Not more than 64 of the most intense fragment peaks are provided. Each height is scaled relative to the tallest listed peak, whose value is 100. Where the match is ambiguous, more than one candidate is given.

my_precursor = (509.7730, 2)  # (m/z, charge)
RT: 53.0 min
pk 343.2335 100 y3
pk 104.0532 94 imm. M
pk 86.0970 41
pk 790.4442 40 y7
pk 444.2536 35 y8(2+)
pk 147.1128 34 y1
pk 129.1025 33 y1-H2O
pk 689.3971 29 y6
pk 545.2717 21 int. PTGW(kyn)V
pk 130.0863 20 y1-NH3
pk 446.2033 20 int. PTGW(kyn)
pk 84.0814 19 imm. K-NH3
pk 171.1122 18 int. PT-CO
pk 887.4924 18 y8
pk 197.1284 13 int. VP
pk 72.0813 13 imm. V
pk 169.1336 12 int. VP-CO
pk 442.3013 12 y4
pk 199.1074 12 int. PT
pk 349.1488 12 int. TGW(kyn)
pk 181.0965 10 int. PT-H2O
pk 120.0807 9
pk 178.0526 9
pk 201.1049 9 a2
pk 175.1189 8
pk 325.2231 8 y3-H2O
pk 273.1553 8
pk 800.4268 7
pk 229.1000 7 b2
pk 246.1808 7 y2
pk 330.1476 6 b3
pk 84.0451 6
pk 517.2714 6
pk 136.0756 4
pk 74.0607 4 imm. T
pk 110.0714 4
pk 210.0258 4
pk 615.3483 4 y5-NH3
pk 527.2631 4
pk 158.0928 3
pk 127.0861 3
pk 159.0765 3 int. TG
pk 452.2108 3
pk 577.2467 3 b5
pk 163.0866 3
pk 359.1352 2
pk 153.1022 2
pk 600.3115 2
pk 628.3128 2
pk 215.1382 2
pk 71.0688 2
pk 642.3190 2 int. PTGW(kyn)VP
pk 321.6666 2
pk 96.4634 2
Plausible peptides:
1) MPTGW(kyn)VPVK	90%
Elemental formula: C47H75N11O12S
Precursor error: -0.3 ppm
Intensity explained: 82%
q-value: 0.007
Residues whose order the peaks leave open: G4-W5

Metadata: Sample from Dreissena polymorpha. Cleavage enzyme: trypsin. Spectra from Q Exactive HF.